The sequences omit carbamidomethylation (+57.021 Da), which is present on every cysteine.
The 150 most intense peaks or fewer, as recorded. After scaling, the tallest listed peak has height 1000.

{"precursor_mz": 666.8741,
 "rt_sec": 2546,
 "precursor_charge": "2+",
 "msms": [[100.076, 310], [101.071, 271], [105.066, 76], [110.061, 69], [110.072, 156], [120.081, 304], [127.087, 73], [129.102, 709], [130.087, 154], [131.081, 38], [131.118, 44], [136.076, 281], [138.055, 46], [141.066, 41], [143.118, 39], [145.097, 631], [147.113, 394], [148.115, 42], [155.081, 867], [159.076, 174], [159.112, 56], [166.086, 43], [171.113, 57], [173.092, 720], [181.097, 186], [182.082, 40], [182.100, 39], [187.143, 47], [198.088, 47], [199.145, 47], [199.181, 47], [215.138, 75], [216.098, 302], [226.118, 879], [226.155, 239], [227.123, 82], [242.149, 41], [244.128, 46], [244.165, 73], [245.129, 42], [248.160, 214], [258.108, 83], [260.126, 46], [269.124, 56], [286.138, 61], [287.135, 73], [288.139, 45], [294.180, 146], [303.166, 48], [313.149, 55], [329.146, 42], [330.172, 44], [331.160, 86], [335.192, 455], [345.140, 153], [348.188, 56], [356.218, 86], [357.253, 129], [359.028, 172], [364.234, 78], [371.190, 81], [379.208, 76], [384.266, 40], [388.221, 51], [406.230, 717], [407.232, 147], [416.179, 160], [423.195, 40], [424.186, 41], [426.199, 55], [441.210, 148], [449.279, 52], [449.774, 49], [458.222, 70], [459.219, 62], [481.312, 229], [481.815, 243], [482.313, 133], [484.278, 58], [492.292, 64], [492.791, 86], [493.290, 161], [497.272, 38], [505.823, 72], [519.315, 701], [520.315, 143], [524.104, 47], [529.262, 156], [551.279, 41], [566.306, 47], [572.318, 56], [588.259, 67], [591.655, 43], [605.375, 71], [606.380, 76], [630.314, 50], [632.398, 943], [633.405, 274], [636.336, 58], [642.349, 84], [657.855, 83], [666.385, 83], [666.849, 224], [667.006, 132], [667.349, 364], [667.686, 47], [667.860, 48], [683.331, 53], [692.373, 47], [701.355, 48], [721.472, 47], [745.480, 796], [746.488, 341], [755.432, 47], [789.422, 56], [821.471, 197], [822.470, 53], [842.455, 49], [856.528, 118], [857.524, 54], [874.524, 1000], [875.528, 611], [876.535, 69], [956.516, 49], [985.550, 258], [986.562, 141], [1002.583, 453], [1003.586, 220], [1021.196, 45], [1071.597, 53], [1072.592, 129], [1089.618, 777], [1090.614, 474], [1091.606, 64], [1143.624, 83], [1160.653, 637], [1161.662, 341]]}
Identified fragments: 147.113 is y1, 248.160 is y2, 335.192 is y3, 406.230 is y4, 519.315 is y5, 632.398 is y6, 745.480 is y7, 874.524 is y8, 1002.583 is y9, 1089.618 is y10, 1160.653 is y11, 173.092 is b2, 244.128 is b3, 331.160 is b4, 459.219 is b5, 588.259 is b6, 129.102 is y1-H2O, 130.087 is y1-NH3, 388.221 is y4-H2O, 985.550 is y9-NH3, 492.791 is y9-H2O++, 1071.597 is y10-H2O, 1072.592 is y10-NH3, 1143.624 is y11-NH3, 572.318 is y11-NH3++, 155.081 is b2-H2O, 226.118 is b3-H2O, 313.149 is b4-H2O, 441.210 is b5-H2O, 683.331 is b7-H2O, 145.097 is a2, 303.166 is a4, 131.081 is int AS-CO, 141.066 is int AS-H2O, 159.076 is int AS, 198.088 is int SQ-H2O, 216.098 is int SQ, 258.108 is int QE, 260.126 is int TAS, 269.124 is int ASQ-H2O, 287.135 is int ASQ, 345.140 is int SQE, 356.218 is int EII, 371.190 is int QEI, 416.179 is int ASQE, 458.222 is int SQEI, 484.278 is int QEII, 101.071 is Imm-Q, 148.115 is y1 isotope, 227.123 is b3-H2O isotope, 407.232 is y4 isotope, 520.315 is y5 isotope, 633.405 is y6 isotope, 746.488 is y7 isotope, 875.528 is y8 isotope, 876.535 is y8 2nd isotope, 1003.586 is y9 isotope, 1090.614 is y10 isotope, 1161.662 is y11 isotope
Assignment: ATASQEIIIASTK
Confidence: 99%
PTMs: none; Molecular formula: C57H101N15O21; Calculated monoisotopic mass: 1331.7296 Da; Observed mass: 1331.734 Da; Residues whose order the peaks leave open: A1-T2

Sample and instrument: The sample analysed here came from Homo sapiens. Sample conditions: strain: SUP-B15; material: cells; extract: HLA class I bound peptides (immunoprecipitation); method: Q Exactive. Fragmentation: HCD.